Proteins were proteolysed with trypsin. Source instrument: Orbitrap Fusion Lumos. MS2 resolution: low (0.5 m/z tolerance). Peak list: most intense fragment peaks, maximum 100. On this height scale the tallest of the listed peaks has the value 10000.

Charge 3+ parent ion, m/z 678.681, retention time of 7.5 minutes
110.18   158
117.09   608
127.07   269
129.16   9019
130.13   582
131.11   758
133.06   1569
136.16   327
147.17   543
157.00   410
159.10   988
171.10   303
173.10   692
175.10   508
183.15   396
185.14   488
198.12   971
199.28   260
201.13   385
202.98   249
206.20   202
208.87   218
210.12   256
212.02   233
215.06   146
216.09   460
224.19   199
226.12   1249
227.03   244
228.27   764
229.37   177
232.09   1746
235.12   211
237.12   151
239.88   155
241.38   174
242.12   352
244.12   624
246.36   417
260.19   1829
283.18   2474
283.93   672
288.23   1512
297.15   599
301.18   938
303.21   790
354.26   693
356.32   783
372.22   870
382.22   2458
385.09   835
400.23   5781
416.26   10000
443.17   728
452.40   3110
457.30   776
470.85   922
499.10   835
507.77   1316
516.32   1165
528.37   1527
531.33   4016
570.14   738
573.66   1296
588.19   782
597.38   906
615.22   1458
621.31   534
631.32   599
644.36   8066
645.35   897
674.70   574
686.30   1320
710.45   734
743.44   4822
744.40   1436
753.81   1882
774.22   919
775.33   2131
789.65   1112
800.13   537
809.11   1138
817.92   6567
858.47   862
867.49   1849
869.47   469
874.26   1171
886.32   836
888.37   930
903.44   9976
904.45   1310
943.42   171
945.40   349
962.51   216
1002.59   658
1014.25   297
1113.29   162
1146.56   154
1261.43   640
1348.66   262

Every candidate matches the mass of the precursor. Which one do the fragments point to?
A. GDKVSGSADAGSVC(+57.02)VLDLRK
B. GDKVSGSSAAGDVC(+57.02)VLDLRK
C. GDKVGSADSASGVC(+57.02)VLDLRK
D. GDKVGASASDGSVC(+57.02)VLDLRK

D, peptide GDKVGASASDGSVC(+57.02)VLDLRK. The matched b and y ions number 24 for A, 22 for B, 25 for C and 33 for D.

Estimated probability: 99%
Fragment ions:
mz,ion
129.16,y1-H2O
147.17,y1
173.10,b2
283.18,b3-H2O
301.18,b3
303.21,y2
372.22,a4 or y6^2+
382.22,b4-H2O
400.23,b4
416.26,y3
452.40,y7^2+
457.30,b5
507.77,b12-H2O^2+
528.37,b6
531.33,y4
573.66,y10^2+
615.22,b7
631.32,y11^2+
644.36,y5
645.35,y5 isotope
686.30,b8
710.45,y13^2+
743.44,y6
744.40,y6 isotope
753.81,y14^2+
789.65,y15^2+
817.92,y16^2+
867.49,y17^2+
888.37,b10
903.44,y7
904.45,y7 isotope
945.40,b11
1002.59,y8
1146.56,y10
1348.66,y12